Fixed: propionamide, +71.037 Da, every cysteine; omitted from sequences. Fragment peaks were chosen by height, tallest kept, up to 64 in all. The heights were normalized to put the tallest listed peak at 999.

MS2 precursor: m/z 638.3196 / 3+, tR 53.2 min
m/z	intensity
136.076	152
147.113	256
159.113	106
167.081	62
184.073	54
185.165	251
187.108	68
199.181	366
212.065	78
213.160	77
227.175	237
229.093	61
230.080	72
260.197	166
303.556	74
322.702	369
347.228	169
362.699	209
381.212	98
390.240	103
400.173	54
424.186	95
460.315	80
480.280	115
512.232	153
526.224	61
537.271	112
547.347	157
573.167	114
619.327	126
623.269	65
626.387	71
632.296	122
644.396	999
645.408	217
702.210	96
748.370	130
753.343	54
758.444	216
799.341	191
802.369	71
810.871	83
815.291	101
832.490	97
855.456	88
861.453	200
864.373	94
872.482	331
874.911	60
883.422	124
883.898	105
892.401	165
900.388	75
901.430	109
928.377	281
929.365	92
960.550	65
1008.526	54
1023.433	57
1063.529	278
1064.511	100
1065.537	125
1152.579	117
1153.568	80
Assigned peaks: 136.076 imm. Y | 147.113 y(1) | 199.181 a(2) | 227.175 b(2) | 229.093 int(NN) | 322.702 y(6)^2 | 347.228 y(3) | 390.240 b(3) | 424.186 int(LYM[+15.9949]) | 460.315 y(4) | 537.271 b(4) | 547.347 y(5) | 573.167 int(YM[+15.9949]M[+15.9949]D) | 626.387 y(6)-H2O | 644.396 y(6) | 753.343 y(13)-H2O^2 | 758.444 y(7) | 799.341 b(6) | 855.456 y(8)-NH3 | 872.482 y(8) | 900.388 a(7) | 928.377 b(7) | 1023.433 b(8)-H2O
Peptide call: ILYM[+15.9949]M[+15.9949]DEINNPSLTVK
Assignment confidence: near certain
Mods: oxidation on M4 and oxidation on M5
Error: +2.5 ppm
Explained intensity: 50%
Measured neutral mass: 1911.937 Da

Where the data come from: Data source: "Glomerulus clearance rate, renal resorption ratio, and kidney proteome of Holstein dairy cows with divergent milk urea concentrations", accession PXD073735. The sample under study is from Bos taurus. Conditions of this sample: strain: German Holstein; material: kidney cortex and medulla; medium: total mixed ration, 15% crude protein. The proteins underwent trypsin digestion. Spectra from Q Exactive HF.